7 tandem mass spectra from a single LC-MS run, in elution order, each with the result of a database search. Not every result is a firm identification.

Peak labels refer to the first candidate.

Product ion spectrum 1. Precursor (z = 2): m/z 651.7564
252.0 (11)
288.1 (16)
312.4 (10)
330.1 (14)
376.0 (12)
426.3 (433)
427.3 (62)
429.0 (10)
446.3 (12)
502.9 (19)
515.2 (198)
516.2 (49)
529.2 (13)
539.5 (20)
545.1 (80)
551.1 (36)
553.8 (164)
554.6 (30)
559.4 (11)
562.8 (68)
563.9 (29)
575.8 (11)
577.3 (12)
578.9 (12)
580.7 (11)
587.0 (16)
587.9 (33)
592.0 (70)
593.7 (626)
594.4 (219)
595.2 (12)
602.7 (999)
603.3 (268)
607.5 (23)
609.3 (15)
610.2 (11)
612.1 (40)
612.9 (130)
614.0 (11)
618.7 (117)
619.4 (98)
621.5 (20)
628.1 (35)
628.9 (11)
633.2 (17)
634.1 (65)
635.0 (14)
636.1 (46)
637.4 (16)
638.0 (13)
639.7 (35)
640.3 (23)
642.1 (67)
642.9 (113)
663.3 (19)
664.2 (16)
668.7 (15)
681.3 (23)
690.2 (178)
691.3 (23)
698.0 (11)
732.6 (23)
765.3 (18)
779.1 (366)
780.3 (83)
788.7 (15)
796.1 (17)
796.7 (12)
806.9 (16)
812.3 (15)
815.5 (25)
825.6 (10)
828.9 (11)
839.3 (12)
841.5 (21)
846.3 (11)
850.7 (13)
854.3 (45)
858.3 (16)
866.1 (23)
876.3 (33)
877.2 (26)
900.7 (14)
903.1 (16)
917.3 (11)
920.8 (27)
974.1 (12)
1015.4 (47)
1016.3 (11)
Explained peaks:
602.7 precursor-H3PO4++
426.3 y4
779.1 b7-H3PO4
515.2 b5-H3PO4
690.2 y6
612.9 b5
642.9 precursor-H2O++
780.3 b7-H3PO4 13C
427.3 y4 13C
516.2 b5-H3PO4 13C
1015.4 y9
612.1 b6-H3PO4
876.3 b8-H3PO4
691.3 y6 13C
1016.3 y9 13C
614.0 b5 13C
Likeliest peptide: MRASS(ph)PS(ph)PPGR (prob. 98%)
Chemical formula: C46H81N17O21P2S
Protein match: EZH inhibitory protein (Ezhip, B1B0V2)
Residues: 487-497

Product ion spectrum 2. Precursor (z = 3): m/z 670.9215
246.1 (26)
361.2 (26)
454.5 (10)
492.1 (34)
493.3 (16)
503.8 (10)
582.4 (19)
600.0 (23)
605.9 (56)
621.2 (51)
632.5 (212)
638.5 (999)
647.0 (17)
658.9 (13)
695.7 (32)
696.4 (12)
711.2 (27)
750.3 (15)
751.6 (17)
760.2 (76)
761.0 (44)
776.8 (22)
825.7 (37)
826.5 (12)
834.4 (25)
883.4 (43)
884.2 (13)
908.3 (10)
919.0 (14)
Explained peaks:
638.5 precursor-H3PO4+++
760.2 b12++
621.2 y5
883.4 b14++
825.7 b13++
492.1 y4
695.7 b11++
711.2 b12-H3PO4++
361.2 y3
246.1 y2
834.4 b14-H3PO4++
776.8 b13-H3PO4++
908.3 b7
Likeliest peptide: RVIENT(ph)DGS(ph)EEEMDAR (prob. 90%)
Chemical formula: C72H121N23O38P2S
Protein match: Myosin-11 (Myh11, O08638)
Residues: 1946-1961

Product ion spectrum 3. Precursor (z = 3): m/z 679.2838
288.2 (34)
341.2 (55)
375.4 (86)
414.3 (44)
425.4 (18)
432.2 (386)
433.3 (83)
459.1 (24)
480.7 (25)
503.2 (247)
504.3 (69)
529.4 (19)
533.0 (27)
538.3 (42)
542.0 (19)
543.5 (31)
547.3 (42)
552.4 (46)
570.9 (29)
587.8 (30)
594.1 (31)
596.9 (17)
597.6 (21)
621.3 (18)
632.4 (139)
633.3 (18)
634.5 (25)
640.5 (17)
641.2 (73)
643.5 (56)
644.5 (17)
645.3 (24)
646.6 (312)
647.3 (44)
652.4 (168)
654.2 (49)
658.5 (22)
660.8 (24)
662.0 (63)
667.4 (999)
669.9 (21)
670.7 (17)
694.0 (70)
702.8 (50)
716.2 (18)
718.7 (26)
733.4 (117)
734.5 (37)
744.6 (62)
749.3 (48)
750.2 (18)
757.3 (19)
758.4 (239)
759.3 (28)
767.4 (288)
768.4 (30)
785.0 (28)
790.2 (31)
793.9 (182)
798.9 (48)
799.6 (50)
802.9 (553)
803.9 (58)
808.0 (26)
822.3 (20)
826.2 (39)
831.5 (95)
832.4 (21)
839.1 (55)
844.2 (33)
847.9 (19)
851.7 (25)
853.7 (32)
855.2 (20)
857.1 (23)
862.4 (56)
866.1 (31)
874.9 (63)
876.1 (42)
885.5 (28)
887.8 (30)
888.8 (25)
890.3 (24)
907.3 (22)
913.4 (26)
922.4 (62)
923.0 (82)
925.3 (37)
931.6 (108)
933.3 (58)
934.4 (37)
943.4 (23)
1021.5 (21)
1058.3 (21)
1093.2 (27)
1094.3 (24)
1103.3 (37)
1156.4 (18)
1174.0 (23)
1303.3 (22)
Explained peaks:
802.9 b14++
432.2 y4
646.6 precursor-H3PO4+++
767.4 b13++
503.2 y5
758.4 b13-H2O++
793.9 b14-H2O++
652.4 b11++
632.4 y6
733.4 y7
931.6 b17++
831.5 b15++
375.4 y3
433.3 y4 13C
504.3 y5 13C
874.9 b16++
862.4 y8
702.8 b12++
414.3 y4-H2O
547.3 y10++
734.5 y7 13C
1103.3 b9
288.2 y2
844.2 b7
885.5 y16++
943.4 b8
757.3 b6
633.3 y6 13C
Likeliest peptide: EHPS(ph)PESVC(cam)AETEAGSIR (prob. 98%)
Chemical formula: C79H127N24O35PS
Protein match: Uncharacterized protein CXorf49 homolog (Q9D454)
Residues: 120-137

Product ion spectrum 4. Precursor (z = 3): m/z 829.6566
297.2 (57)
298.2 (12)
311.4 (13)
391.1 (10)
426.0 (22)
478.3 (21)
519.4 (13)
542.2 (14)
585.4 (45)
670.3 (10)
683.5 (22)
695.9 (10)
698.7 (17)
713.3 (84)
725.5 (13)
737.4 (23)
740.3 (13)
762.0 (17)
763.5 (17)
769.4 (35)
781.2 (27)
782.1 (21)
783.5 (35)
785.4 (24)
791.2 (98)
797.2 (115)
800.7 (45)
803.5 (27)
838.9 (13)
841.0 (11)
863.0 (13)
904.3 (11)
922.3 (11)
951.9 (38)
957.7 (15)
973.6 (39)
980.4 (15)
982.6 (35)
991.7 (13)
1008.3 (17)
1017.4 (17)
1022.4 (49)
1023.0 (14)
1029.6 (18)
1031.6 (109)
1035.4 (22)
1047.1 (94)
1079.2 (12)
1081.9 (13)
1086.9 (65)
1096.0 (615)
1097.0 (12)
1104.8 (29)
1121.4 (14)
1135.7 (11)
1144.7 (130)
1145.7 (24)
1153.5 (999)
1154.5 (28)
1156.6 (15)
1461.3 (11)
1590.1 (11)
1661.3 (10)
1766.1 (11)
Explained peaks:
1153.5 b19++
1096.0 b18++
1144.7 b19-H2O++
797.2 precursor-H3PO4+++
1031.6 b17++
1047.1 b18-H3PO4++
713.3 b6
1086.9 b18-H2O++
297.2 y2
1022.4 b17-H2O++
585.4 b5
982.6 b17-H3PO4++
783.5 b13++
1104.8 b19-H3PO4++
426.0 y3
1035.4 y8
478.3 b8++
Likeliest peptide: KQSQIQNQQS(ph)SDLDS(ph)DVEDY (prob. 55%); or KQSQIQNQQSS(ph)DLDS(ph)DVEDY (prob. 45%)
Too few site-determining ions to place the modification firmly.
Protein match: DNA ligase 1 (Lig1, P37913)
Residues: 897-916

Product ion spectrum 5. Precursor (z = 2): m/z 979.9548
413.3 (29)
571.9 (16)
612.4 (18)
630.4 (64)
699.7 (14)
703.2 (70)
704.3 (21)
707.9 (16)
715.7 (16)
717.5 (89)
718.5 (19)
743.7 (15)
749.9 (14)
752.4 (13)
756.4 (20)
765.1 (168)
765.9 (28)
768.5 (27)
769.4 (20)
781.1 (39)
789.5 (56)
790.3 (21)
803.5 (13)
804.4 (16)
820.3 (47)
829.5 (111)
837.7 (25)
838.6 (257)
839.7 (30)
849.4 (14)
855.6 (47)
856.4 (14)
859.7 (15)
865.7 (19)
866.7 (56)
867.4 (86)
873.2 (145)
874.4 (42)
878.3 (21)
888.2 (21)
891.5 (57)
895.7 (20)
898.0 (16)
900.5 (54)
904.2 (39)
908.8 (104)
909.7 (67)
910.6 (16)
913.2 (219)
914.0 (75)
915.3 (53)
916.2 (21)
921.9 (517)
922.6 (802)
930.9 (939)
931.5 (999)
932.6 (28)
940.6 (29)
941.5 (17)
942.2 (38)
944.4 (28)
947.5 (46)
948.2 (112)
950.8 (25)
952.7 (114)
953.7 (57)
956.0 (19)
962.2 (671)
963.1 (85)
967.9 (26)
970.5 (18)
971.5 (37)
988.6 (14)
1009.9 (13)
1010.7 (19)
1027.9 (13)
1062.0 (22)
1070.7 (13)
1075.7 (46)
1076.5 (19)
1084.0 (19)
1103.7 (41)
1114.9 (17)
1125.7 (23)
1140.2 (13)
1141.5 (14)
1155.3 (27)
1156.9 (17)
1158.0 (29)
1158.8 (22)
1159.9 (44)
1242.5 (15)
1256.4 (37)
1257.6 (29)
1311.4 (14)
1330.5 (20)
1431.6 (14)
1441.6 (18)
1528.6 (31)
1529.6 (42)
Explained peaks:
930.9 precursor-H3PO4++
838.6 y16++
765.1 y15++
873.2 b8-H3PO4 or y9-H2O
829.5 y16-H2O++
717.5 y7
867.4 b7-NH3
703.2 b6
630.4 y6
891.5 y9
789.5 y16-H3PO4++
1075.7 y11
413.3 b3-H2O
704.3 b6 13C
718.5 y7 13C
Likeliest peptide: WPFSGKT(ph)SPSSSPASLSR (prob. 75%); or WPFSGKTSPSS(ph)SPASLSR (prob. 10%); or WPFSGKTS(ph)PSSSPASLSR (prob. 10%)
Too few site-determining ions to place the modification firmly.
Protein match: Choline-phosphate cytidylyltransferase A (Pcyt1a, P49586)
Residues: 336-353

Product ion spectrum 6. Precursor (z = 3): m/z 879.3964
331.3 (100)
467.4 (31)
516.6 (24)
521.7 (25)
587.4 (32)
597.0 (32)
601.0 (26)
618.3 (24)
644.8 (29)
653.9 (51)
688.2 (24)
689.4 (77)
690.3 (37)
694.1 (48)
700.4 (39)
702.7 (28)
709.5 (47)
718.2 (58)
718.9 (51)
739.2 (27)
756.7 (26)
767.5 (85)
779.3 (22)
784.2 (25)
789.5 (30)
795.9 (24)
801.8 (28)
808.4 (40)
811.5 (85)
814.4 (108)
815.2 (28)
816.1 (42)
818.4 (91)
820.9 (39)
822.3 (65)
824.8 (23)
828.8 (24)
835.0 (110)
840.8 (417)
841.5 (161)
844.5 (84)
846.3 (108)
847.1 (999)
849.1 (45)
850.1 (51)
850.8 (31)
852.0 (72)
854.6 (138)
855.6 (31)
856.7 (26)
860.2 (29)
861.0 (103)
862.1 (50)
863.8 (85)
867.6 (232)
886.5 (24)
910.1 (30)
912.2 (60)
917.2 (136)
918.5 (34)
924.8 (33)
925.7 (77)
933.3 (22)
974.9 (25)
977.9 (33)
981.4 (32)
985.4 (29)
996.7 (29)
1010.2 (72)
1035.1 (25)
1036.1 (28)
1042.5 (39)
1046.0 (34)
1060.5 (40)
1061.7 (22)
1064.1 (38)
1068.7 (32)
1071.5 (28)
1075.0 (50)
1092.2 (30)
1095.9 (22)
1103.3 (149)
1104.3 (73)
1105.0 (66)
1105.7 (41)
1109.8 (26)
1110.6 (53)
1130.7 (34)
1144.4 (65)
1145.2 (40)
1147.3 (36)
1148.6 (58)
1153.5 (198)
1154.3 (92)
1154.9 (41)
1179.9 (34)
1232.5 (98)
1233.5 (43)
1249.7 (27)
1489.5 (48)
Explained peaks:
847.1 precursor-H3PO4+++
1153.5 b22++
854.6 y24-H2O+++
917.2 y9
331.3 y3
1232.5 y12 or y23++
818.4 y8
811.5 b16-H3PO4++
767.5 b14++
689.4 y7
925.7 b18-H3PO4++
653.9 b13-H3PO4++
1489.5 y15
690.3 y7 13C
618.3 y6
Likeliest peptide: GDLKS(ph)S(ph)KASLGSLEGEVEAEASSPK (prob. 40%); or GDLKSS(ph)KAS(ph)LGSLEGEVEAEASSPK (prob. 15%); or GDLKSS(ph)KASLGS(ph)LEGEVEAEASSPK (prob. 15%); or GDLKS(ph)SKASLGS(ph)LEGEVEAEASSPK (prob. 10%)
Too few site-determining ions to place the modification firmly.

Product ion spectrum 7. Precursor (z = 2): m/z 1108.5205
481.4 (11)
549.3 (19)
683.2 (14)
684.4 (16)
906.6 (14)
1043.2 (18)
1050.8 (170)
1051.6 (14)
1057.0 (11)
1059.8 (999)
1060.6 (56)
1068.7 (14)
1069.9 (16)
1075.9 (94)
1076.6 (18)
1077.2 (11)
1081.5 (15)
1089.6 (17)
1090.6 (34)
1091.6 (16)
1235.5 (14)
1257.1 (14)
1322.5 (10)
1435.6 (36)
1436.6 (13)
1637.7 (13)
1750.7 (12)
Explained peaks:
1059.8 precursor-H3PO4++
1435.6 y13
683.2 b7-H3PO4
1436.6 y13 13C
481.4 b5-H3PO4
Likeliest peptide: ARAS(ph)LSDLSSLEEVEGMSVR (prob. 85%); or ARASLS(ph)DLSSLEEVEGMSVR (prob. 5%)
Too few site-determining ions to place the modification firmly.
Chemical formula: C87H151N26O37PS
Protein match: E3 ubiquitin-protein ligase RNF34 (Rnf34, Q99KR6)
Residues: 255-274

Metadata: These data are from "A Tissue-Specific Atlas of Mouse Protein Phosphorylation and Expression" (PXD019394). Species of origin: Mus musculus. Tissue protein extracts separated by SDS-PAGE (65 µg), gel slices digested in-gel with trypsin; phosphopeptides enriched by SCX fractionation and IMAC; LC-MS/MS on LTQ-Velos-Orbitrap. The sample: run type: fraction series; material: testis; extract: phosphopeptides, SCX-IMAC enrichment; fraction: 8. Cleavage enzyme: trypsin. The fragmentation method was CID. Low-resolution MS/MS; allow 0.5 m/z on fragment masses.